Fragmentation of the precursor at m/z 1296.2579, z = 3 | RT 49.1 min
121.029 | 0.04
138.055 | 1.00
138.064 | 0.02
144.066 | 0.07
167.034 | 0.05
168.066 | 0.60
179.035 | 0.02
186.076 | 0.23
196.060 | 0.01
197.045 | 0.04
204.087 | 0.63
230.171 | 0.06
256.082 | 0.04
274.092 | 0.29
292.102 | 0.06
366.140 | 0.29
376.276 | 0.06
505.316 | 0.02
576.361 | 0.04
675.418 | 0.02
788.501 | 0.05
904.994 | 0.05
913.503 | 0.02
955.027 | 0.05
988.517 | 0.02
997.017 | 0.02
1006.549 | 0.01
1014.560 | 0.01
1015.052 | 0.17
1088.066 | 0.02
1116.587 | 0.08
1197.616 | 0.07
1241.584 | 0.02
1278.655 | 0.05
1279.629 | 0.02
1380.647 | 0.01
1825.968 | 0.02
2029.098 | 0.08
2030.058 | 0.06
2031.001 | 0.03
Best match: [TMT6plex]-N[Glycan:HexNAc4Hex5Fuc1NeuAc1]MTLFSDLVAEK[TMT6plex] via the M+1 peak (fairly confident)
Mods: a TMT 6/10/11-plex tag on the N-terminus, an N-glycan of composition HexNAc4Hex5Fuc1NeuAc1 on N1 and a TMT 6/10/11-plex tag on K12
Calculated monoisotopic mass: 3884.7411 Da
Share of listed intensity explained: 88%
Cleavages seen: 5 of 11
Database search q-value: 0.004
Protein match: Collagen alpha-2(VI) chain (COL6A2, P12110)
Protein positions: 785-796
Observed mass: 3885.752 Da (M+1 peak)
Annotated peaks: 138.055 -> oxonium HexNAc fragment, 144.066 -> oxonium HexNAc fragment, 168.066 -> oxonium HexNAc-2H2O, 186.076 -> oxonium HexNAc-H2O, 204.087 -> oxonium HexNAc, 230.171 -> intact tag, 274.092 -> oxonium NeuAc-H2O, 292.102 -> oxonium NeuAc, 366.140 -> oxonium HexHexNAc, 376.276 -> y1, 505.316 -> y2, 576.361 -> y3, 675.418 -> y4, 788.501 -> y5, 913.503 -> Y0++, 1015.052 -> Y1++, 1088.066 -> Y1+Fuc++, 1116.587 -> Y2++, 1197.616 -> Y3++, 1278.655 -> Y4++, 2029.098 -> Y1

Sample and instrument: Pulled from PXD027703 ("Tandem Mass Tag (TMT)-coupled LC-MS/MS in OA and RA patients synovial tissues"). Sample from Homo sapiens. Sample conditions: run type: fraction series; material: synovial tissue; mixed groups: rheumatoid arthritis pools and osteoarthritis pools; extract: high pH reversed-phase peptide fraction. Cleaved with trypsin. Instrument and fragmentation method: Q Exactive, HCD.